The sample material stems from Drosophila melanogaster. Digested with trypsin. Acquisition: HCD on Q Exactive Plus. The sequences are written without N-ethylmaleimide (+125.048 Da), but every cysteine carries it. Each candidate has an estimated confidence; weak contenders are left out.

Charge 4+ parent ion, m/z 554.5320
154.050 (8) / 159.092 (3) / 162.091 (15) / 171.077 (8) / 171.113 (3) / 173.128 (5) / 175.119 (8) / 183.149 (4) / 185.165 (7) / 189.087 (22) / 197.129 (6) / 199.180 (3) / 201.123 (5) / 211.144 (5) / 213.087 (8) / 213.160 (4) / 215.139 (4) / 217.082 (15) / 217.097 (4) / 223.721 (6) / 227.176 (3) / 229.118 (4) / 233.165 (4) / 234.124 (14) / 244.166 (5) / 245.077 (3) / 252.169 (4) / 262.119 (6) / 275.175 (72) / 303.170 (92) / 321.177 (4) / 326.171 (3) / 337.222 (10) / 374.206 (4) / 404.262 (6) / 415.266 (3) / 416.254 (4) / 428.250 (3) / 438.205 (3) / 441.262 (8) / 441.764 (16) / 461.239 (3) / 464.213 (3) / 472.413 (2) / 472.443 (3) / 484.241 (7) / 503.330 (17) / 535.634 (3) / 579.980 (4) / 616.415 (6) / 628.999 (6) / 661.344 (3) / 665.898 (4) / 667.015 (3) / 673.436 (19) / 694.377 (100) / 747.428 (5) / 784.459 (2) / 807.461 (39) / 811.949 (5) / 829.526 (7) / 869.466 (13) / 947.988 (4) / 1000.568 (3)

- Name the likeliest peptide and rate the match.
  - SENFDEYMKELGVGLVTRK | 99%

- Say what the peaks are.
  - 189.09: a2
- 217.08: b2
- 252.17: y4 2+
- 337.22: y6 2+
- 404.26: y3
- 415.27: y8 2+
- 428.25: internal KELG
- 503.33: y4
- 579.98: y15 3+
- 616.42: y5
- 629.00: y16 3+
- 665.90: y12 2+
- 667.02: y17 3+
- 673.44: y6
- 747.43: y13 2+
- 811.95: y14 2+
- 829.53: y8
- 869.47: y15 2+

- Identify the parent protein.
  Fatty acid-binding protein, muscle (fabp, Q8INK3), residues 13 to 31.

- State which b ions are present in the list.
  b2.